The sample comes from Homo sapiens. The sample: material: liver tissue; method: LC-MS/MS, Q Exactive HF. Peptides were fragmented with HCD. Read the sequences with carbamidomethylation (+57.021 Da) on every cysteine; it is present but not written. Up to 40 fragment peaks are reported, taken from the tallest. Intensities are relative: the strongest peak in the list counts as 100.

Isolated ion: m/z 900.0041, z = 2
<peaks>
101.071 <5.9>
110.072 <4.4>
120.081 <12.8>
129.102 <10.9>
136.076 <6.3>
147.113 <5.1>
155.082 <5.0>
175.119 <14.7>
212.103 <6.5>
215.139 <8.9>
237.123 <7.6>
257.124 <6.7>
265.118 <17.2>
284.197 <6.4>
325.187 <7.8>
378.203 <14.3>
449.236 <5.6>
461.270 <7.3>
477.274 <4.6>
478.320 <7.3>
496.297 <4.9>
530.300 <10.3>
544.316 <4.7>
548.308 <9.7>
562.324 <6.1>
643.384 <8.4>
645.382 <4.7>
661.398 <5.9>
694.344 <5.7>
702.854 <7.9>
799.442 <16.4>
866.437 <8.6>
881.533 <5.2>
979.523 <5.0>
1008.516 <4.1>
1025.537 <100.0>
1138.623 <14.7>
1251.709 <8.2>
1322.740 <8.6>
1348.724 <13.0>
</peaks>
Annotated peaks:
mz,ion
101.071,Q immonium
136.076,Y immonium
175.119,y1
237.123,a2
257.124,internal QQ
265.118,b2
284.197,internal LVA
378.203,b3
477.274,b4
530.300,b5-H2O
544.316,y4
548.308,b5
643.384,b6-H2O
661.398,b6
799.442,y7
1008.516,y9-NH3
1025.537,y9
1138.623,y10
1251.709,y11
1322.740,y12
Best candidate: TYLVALIPEPSAQQLR
How sure: 99%
Modifications: none; Cleavages seen: 9 of 15; Protein match: Apolipoprotein B-100 (APOB, P04114); Protein positions: 412-427; Species: Homo sapiens; Observed mass: 1797.994 Da; Order not shown by the fragments: T1-Y2, P8-E9, P10-A12, Q13-L15